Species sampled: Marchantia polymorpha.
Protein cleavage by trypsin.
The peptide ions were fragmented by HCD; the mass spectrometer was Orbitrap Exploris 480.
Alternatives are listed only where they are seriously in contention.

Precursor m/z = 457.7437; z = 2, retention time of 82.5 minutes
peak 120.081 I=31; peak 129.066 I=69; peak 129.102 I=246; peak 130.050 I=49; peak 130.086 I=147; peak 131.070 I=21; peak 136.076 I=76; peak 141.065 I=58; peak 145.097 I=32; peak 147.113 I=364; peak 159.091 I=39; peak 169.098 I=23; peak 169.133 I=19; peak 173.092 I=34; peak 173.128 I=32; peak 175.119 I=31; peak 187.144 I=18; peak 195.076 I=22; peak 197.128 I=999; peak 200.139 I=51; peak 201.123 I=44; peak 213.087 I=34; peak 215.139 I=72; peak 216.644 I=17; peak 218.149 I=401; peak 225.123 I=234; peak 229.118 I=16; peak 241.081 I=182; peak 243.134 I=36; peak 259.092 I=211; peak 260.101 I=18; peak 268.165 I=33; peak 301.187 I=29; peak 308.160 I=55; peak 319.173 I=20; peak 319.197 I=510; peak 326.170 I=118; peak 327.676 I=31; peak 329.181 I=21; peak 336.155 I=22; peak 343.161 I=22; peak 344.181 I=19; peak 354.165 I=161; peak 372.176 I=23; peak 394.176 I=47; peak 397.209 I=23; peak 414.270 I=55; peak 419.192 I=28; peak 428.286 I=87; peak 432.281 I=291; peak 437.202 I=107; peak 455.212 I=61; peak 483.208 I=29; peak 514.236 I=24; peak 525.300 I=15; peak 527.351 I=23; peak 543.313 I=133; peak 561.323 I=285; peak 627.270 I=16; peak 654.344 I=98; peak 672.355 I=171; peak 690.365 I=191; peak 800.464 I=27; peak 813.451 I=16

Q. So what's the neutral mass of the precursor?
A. Take the m/z, subtract 1.00728, multiply what remains by 2, and you get 913.473 Da.

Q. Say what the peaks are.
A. y1 +K at 147.113, y2 +A at 218.149, y3 +T at 319.197, y4 +L at 432.281, y4^2+ at 216.644, y5 +E at 561.323, y6 +E at 690.365, b2 +[-17.0265]-QL at 225.123, b3 +E at 354.165, b4 +E at 483.208, y1-H2O at 129.102, y1-NH3 at 130.086, y2-H2O at 200.139, y2-NH3 at 201.123, y3-H2O at 301.187, y4-H2O at 414.270, y5-H2O at 543.313, y6-H2O at 672.355, b3-H2O at 336.155, a2 at 197.128, a3 at 326.170, a4 at 455.212, int TA-CO at 145.097, int TA at 173.092, int LT-CO at 187.144, int LT at 215.139, int EE-H2O at 241.081, int LE at 243.134, int EE at 259.092, int ELT at 344.181, int LEE at 372.176

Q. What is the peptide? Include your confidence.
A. [-17.0265]-QLEELTAK
How sure: 99%

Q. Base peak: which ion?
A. The ion observed at m/z 197.128 is a2. It represents the first 2 residues (QL), charge 1+, minus CO.